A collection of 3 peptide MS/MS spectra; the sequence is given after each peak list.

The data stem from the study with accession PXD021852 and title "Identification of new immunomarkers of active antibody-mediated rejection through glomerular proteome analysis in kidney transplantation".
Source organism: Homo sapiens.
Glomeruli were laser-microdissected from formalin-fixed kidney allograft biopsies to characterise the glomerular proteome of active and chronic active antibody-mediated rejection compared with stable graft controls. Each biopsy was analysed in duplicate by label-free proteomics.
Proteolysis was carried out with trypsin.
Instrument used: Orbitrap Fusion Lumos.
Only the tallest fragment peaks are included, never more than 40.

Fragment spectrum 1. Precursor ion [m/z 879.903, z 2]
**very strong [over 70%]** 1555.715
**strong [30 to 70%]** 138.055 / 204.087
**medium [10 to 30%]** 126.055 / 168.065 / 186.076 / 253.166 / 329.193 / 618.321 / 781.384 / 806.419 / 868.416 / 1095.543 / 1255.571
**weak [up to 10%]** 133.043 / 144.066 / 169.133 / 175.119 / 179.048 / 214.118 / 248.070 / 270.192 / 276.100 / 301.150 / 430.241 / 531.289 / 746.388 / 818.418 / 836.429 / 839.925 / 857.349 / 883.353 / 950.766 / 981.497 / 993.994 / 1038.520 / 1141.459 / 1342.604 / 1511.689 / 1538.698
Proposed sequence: GGVSC(cam)GGLSYSTTPGR plus O-linked sugar of composition HexNAc1 (+203.079 Da), site not determined
ID confidence: 90%
Assigned peaks: 133.04 -> imm. C(cam) | 138.06 -> oxonium HexNAc fragment | 144.07 -> oxonium HexNAc fragment | 168.07 -> oxonium HexNAc-2H2O | 175.12 -> y1 | 186.08 -> oxonium HexNAc-H2O | 204.09 -> oxonium HexNAc | 214.12 -> b3 | 248.07 -> int. SC(cam) | 301.15 -> b4 | 329.19 -> y3 | 430.24 -> y4 | 531.29 -> y5 | 618.32 -> y6 | 781.38 -> y7 | 868.42 -> y8 | 981.50 -> y9 | 1038.52 -> y10 | 1095.54 -> y11 | 1255.57 -> y12 | 1342.60 -> y13 | 1555.72 -> Y0

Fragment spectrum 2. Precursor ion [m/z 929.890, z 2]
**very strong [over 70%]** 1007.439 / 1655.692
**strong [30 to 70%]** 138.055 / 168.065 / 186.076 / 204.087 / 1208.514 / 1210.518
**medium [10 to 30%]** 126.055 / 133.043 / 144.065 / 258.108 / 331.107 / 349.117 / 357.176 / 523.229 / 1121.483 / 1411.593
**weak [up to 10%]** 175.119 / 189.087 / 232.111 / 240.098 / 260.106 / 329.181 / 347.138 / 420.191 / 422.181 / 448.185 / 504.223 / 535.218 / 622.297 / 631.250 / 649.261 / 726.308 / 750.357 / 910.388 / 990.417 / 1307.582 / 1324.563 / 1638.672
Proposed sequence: TSC(cam)VSNPC(cam)QVTC(cam)SR + O-linked sugar of composition HexNAc1 (+203.079 Da) (site open)
ID confidence: 90%
Assigned peaks: 133.04 -> imm. C(cam) | 138.06 -> oxonium HexNAc fragment | 144.07 -> oxonium HexNAc fragment | 168.07 -> oxonium HexNAc-2H2O | 175.12 -> y1 | 186.08 -> oxonium HexNAc-H2O | 189.09 -> b2 | 204.09 -> oxonium HexNAc | 232.11 -> int. C(cam)V-CO | 260.11 -> int. C(cam)V | 329.18 -> int. QVT | 331.11 -> b3-H2O | 347.14 -> int. SC(cam)V | 349.12 -> b3 | 420.19 -> a4 | 422.18 -> y3 | 448.19 -> b4 | 504.22 -> y8++ | 523.23 -> y4 | 535.22 -> b5 | 622.30 -> y5 | 631.25 -> b6-H2O | 649.26 -> b6 | 750.36 -> y6 | 910.39 -> y7 | 990.42 -> y8-NH3 | 1007.44 -> y8 | 1121.48 -> y9 | 1208.51 -> y10 | 1307.58 -> y11 | 1655.69 -> Y0

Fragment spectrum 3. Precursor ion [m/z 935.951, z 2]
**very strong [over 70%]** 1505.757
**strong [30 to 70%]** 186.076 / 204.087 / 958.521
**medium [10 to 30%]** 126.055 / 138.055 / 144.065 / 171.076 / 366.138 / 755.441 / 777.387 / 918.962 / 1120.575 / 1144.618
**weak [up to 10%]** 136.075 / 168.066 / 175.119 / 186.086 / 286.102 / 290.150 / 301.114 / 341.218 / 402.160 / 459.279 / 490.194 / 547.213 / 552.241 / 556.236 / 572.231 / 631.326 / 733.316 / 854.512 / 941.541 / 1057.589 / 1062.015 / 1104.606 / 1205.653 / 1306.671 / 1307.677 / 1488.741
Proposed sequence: GGADTYSVPSVLSPR and O-linked sugar of composition HexNAc1Hex1 (+365.132 Da), position not fixed by the fragments
ID confidence: 90%
Assigned peaks: 136.08 -> imm. Y | 138.06 -> oxonium HexNAc fragment | 144.07 -> oxonium HexNAc fragment | 168.07 -> oxonium HexNAc-2H2O | 175.12 -> y1 | 186.08 -> oxonium HexNAc-H2O | 186.09 -> b3 | 204.09 -> oxonium HexNAc | 301.11 -> b4 | 366.14 -> oxonium HexHexNAc | 402.16 -> b5 | 547.21 -> b6-H2O | 733.32 -> b8-H2O | 755.44 -> y7 | 854.51 -> y8 | 941.54 -> y9 | 1104.61 -> y10 | 1205.65 -> y11 | 1505.76 -> Y0